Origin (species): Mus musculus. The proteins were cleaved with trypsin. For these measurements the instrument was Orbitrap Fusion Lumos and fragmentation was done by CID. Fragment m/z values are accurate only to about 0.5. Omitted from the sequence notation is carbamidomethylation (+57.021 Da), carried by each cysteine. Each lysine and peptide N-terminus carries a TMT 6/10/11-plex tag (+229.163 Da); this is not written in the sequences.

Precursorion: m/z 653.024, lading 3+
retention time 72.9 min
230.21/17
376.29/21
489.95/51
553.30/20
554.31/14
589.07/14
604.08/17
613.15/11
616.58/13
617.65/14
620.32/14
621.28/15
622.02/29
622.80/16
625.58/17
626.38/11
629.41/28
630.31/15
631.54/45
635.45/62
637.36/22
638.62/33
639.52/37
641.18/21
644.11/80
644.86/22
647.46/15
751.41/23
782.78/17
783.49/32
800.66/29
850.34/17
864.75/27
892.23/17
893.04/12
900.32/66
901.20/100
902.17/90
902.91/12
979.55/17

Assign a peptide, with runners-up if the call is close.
{"YCVVVENSTGSRK": "99%"}

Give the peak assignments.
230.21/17 [unknown]
376.29/21 [y1]
489.95/51 [y7++]
553.30/20 [b2]
554.31/14 [unknown]
589.07/14 [unknown]
604.08/17 [y9++]
613.15/11 [unknown]
616.58/13 [unknown]
617.65/14 [unknown]
620.32/14 [unknown]
621.28/15 [unknown]
622.02/29 [unknown]
622.80/16 [unknown]
625.58/17 [unknown]
626.38/11 [unknown]
629.41/28 [unknown]
630.31/15 [unknown]
631.54/45 [unknown]
635.45/62 [unknown]
637.36/22 [unknown]
638.62/33 [unknown]
639.52/37 [unknown]
641.18/21 [unknown]
644.11/80 [unknown]
644.86/22 [unknown]
647.46/15 [unknown]
751.41/23 [b4]
782.78/17 [unknown]
783.49/32 [unknown]
800.66/29 [unknown]
850.34/17 [unknown]
864.75/27 [unknown]
892.23/17 [unknown]
893.04/12 [unknown]
900.32/66 [unknown]
901.20/100 [unknown]
902.17/90 [unknown]
902.91/12 [unknown]
979.55/17 [b6]

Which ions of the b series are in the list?
b2, b4 and b6.

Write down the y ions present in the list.
y1, y7 and y9.

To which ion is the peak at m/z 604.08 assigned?
Ion y9++ is the peak at m/z 604.08: the last 9 residues (VENSTGSRK), charge 2+.